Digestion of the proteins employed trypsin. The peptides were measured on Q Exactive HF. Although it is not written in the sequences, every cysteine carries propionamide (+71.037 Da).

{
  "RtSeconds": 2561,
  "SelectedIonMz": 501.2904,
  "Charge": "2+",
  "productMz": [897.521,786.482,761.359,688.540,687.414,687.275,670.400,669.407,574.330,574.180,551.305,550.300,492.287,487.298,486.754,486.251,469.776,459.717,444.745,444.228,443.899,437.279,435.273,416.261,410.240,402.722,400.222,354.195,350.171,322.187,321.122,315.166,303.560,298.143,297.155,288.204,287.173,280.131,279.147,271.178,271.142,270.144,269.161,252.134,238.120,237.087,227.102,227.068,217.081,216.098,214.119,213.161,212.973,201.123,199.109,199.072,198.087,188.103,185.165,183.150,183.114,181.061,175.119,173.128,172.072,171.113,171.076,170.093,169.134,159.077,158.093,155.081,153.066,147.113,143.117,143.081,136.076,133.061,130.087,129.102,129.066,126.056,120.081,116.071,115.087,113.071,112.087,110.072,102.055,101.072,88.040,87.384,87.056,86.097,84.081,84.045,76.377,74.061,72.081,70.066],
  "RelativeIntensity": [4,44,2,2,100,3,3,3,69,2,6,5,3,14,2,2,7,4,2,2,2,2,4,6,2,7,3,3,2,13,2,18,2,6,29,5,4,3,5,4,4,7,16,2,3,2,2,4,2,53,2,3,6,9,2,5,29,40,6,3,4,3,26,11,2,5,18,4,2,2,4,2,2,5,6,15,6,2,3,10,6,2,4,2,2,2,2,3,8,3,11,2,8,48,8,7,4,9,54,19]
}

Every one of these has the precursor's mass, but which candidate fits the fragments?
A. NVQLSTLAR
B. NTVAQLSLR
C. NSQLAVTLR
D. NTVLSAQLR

D
In terms of matched b and y ions, the counts are 2 for A, 6 for B, 2 for C and 9 for D.

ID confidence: firm
Peak identities: 72.08 [immonium V], 74.06 [immonium T], 84.05 [immonium Q-NH3], 86.10 [immonium L/I], 87.06 [a1+], 101.07 [immonium Q], 112.09 [immonium R-NH3], 158.09 [y1-NH3+], 159.08 [int SA], 173.13 [int TV-CO], 175.12 [y1+], 183.11 [int TV-H2O], 185.17 [int VL-CO], 188.10 [a2+], 198.09 [b2-H2O+], 199.07 [b2-NH3+], 201.12 [int TV], 213.16 [int VL], 216.10 [b2+], 271.18 [y2-NH3+], 287.17 [a3+], 288.20 [y2+], 297.16 [b3-H2O+], 298.14 [b3-NH3+], 315.17 [b3+], 410.24 [b4-H2O+], 416.26 [y3+], 487.30 [y4+], 492.29 [precursor-H2O++], 574.33 [y5+], 669.41 [y6-H2O+], 687.41 [y6+], 786.48 [y7+]